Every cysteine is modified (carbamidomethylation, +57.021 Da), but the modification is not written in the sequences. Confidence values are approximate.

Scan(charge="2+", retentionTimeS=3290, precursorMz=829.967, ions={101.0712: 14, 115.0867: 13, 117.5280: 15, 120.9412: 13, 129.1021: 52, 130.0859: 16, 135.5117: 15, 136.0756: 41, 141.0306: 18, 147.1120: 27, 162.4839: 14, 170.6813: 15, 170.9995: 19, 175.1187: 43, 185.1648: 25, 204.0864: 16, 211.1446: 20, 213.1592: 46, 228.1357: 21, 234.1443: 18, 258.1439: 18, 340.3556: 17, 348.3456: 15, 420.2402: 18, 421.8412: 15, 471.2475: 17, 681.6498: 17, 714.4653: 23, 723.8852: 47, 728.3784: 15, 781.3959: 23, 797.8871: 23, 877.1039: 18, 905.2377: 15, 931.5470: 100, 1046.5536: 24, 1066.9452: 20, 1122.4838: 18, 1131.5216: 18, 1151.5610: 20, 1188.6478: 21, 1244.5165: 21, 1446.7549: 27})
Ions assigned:
147.1120 y1 +K
234.1443 y2 +S
420.2402 y4 +SV
931.5470 y9
1446.7549 y13
723.8852 y13²⁺
213.1592 b2 +VI
471.2475 b4 +EE
728.3784 b6 +EK
129.1021 y1-H2O
130.0859 y1-NH3
185.1648 a2
Putative peptide: VIEEEKPITSLSVSK
Match confidence: 90%
Chemical formula: C73H127N17O26
Intensity explained: 40%
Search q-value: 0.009
Protein's organism: Marchantia polymorpha
Observed mass: 1657.919 Da

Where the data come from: Taxon: Marchantia polymorpha. Sample details: run type: fraction series; material: thallus with rhizoids; pooled conditions: Tak-1, Tak-2, Mpfer-1, Mpmri-1; extract: strong cation exchange fractionation; fraction: SCX fraction 5. Enzyme used for proteolysis: trypsin. MS instrument: Q Exactive Plus | fragmentation: HCD.